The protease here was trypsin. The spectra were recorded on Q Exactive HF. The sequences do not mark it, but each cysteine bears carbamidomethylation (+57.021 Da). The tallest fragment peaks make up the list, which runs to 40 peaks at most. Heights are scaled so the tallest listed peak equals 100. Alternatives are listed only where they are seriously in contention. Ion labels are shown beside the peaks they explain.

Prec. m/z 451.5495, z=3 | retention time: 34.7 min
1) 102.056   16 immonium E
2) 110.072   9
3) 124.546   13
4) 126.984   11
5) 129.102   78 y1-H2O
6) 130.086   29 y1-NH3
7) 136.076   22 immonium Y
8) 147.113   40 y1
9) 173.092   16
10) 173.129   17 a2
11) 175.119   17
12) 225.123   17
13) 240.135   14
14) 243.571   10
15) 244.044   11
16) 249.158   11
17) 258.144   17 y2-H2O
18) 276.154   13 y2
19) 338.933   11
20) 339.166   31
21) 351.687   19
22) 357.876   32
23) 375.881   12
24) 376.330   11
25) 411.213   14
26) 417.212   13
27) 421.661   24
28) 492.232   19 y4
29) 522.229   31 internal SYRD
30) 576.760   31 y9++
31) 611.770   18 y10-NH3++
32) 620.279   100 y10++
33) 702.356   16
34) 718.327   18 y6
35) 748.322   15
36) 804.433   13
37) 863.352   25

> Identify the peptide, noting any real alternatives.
{"LSYRDPEDTEK": 0.99}

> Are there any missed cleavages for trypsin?
After R4; 1 in total.

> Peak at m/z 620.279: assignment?
Identity of m/z 620.279: y10++ - the last 10 residues (SYRDPEDTEK), charge 2+.